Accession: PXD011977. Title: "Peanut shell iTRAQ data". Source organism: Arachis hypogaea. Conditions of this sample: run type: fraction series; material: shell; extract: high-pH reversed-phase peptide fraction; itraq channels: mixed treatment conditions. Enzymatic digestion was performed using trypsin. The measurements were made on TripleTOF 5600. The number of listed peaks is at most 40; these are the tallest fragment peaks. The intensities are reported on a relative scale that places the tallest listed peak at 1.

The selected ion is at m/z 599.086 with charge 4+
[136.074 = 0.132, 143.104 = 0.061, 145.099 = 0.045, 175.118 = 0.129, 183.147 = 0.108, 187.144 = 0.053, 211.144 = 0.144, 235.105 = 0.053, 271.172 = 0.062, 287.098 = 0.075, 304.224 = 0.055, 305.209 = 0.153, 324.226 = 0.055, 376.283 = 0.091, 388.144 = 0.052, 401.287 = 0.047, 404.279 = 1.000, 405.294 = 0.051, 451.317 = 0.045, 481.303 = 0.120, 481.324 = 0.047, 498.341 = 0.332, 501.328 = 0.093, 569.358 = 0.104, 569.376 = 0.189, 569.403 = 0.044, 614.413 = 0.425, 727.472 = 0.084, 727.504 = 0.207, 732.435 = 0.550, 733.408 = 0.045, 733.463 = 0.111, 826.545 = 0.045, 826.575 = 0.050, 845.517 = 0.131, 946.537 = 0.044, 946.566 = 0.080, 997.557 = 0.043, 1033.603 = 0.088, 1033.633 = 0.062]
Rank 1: (itraq8)-VPIIVTGNDFSTLYAPLIR (confidence 0.99)
Modifications: an iTRAQ 8-plex tag on the N-terminus
Calculated mass: 2392.3673 Da
Intensity explained: 80%
Cleavages seen: 13 of 18
Observed mass: 2392.315 Da
Labelled peaks: 175.118 is y1 +R, 401.287 is y3 +LI, 498.341 is y4 +P, 569.376 is y5 +A, 732.435 is y6 +Y, 845.517 is y7 +L, 946.566 is y8 +T, 1033.603 is y9 +S, 404.279 is b1 +(itraq8)-V, 501.328 is b2 +P, 614.413 is b3 +I, 727.504 is b4 +I, 826.575 is b5 +V, 271.172 is y2-NH3, 376.283 is a1, 183.147 is internal-PI-CO, 211.144 is internal-PI, 235.105 is internal-FS, 287.098 is internal-GND, 324.226 is internal-PII, 388.144 is internal-TGND, 136.074 is imm. Y, 305.209 is whole tag